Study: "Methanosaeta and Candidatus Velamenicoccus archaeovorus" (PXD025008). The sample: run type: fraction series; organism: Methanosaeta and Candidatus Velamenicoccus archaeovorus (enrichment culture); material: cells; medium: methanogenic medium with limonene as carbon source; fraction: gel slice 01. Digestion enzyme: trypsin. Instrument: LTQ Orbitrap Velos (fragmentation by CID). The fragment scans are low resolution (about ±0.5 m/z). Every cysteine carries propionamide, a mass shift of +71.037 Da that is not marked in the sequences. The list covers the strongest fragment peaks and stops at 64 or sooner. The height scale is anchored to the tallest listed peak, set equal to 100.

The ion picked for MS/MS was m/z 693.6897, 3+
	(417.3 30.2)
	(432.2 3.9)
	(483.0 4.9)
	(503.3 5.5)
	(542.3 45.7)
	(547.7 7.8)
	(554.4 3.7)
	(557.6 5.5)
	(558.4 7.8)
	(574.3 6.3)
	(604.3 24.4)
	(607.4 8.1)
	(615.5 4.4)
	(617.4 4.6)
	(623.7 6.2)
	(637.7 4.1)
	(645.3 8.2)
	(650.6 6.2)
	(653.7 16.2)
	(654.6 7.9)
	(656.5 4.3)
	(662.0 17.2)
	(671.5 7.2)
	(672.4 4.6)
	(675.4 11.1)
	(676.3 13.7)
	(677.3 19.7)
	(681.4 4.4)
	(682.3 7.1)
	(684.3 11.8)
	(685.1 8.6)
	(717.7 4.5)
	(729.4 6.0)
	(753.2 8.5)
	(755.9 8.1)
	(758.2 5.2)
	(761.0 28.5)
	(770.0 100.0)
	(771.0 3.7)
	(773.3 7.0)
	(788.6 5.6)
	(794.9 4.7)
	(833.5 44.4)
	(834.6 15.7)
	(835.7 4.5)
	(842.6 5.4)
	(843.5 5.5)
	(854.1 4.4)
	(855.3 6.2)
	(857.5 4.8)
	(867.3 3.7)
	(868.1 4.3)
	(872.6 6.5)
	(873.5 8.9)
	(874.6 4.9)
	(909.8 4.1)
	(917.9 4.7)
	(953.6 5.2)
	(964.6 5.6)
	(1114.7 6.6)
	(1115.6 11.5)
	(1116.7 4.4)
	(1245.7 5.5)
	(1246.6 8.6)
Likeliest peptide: FIELAAQVN[Deamidated]GAMPEYVVAR (prob. 0.90)
Mods: deamidation on N9; Elemental formula: C94H147N23O28S; Mass error: -1.6 ppm; Explained intensity: 31%; Bond coverage: 8 of 18; Observed mass: 2078.047 Da; Residues the ladder does not order: F1-L4, A6-Q7, N9-A11, P13-E14, Y15-V16, V17-R19
Fragment matches:
	(417.3 30.2) [y7++]
	(432.2 3.9) [?]
	(483.0 4.9) [?]
	(503.3 5.5) [b4+]
	(542.3 45.7) [?]
	(547.7 7.8) [?]
	(554.4 3.7) [?]
	(557.6 5.5) [?]
	(558.4 7.8) [b11++]
	(574.3 6.3) [b5+]
	(604.3 24.4) [y11++]
	(607.4 8.1) [y5+]
	(615.5 4.4) [?]
	(617.4 4.6) [a6+]
	(623.7 6.2) [?]
	(637.7 4.1) [?]
	(645.3 8.2) [?]
	(650.6 6.2) [?]
	(653.7 16.2) [y12++]
	(654.6 7.9) [?]
	(656.5 4.3) [?]
	(662.0 17.2) [?]
	(671.5 7.2) [?]
	(672.4 4.6) [?]
	(675.4 11.1) [?]
	(676.3 13.7) [?]
	(677.3 19.7) [?]
	(681.4 4.4) [?]
	(682.3 7.1) [?]
	(684.3 11.8) [?]
	(685.1 8.6) [?]
	(717.7 4.5) [?]
	(729.4 6.0) [?]
	(753.2 8.5) [y14++]
	(755.9 8.1) [?]
	(758.2 5.2) [?]
	(761.0 28.5) [?]
	(770.0 100.0) [?]
	(771.0 3.7) [?]
	(773.3 7.0) [?]
	(788.6 5.6) [?]
	(794.9 4.7) [?]
	(833.5 44.4) [y7+]
	(834.6 15.7) [y7+ M+1]
	(835.7 4.5) [?]
	(842.6 5.4) [?]
	(843.5 5.5) [?]
	(854.1 4.4) [?]
	(855.3 6.2) [?]
	(857.5 4.8) [?]
	(867.3 3.7) [?]
	(868.1 4.3) [b16++]
	(872.6 6.5) [b8+]
	(873.5 8.9) [?]
	(874.6 4.9) [?]
	(909.8 4.1) [?]
	(917.9 4.7) [?]
	(953.6 5.2) [?]
	(964.6 5.6) [y8+]
	(1114.7 6.6) [?]
	(1115.6 11.5) [b11+]
	(1116.7 4.4) [b11+ M+1]
	(1245.7 5.5) [?]
	(1246.6 8.6) [b12+]